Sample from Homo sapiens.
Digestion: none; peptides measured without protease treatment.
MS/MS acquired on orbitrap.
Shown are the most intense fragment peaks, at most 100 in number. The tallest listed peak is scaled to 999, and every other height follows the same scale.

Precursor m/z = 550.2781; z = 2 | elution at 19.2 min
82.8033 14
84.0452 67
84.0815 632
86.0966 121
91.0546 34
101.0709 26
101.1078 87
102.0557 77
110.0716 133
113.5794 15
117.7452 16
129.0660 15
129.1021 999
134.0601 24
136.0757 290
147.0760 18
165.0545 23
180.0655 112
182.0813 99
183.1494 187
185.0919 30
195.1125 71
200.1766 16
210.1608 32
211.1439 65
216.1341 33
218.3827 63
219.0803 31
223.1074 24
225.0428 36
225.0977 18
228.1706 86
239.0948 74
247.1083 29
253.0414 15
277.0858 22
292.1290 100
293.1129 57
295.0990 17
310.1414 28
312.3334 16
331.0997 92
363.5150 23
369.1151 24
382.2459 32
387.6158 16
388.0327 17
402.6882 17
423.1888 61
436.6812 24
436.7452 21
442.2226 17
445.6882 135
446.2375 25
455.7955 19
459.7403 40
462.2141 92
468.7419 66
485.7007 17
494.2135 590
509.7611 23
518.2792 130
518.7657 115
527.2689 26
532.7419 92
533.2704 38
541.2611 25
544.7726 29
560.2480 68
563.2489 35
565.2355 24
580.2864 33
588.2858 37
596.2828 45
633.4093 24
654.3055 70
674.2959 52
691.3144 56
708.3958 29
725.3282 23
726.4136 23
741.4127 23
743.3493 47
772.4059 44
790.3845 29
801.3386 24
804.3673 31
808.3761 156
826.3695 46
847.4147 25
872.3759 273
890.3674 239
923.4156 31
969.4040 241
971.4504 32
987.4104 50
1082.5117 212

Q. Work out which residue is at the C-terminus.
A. Residue: tyrosine (Y).

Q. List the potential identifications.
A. KVAM(+15.99)SKEQY [secure]

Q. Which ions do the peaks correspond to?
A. 182.0813: y1, 310.1414: y2, 654.3055: y5, 801.3386: y6, 872.3759: y7, 971.4504: y8, 228.1706: b2, 446.2375: b4, 533.2704: b5, 459.7403: b8 2+, 292.1290: y2-H2O, 293.1129: y2-NH3, 808.3761: y7-CH4SO, 210.1608: b2-H2O, 211.1439: b2-NH3, 382.2459: b4-CH4SO, 726.4136: b7-CH4SO, 772.4059: b7-H2O, 101.1078: a1, 200.1766: a2, 518.2792: precursor-CH4SO 2+, 541.2611: precursor-H2O 2+, 84.0452: imm E-H2O, 84.0815: imm K-NH3, 101.0709: imm Q, 102.0557: imm E, 136.0757: imm Y
Likely also present: LPSENHKEM(+15.99) (2+), giving 423.1888: y3, 560.2480: y4, 890.3674: y7, 987.4104: y8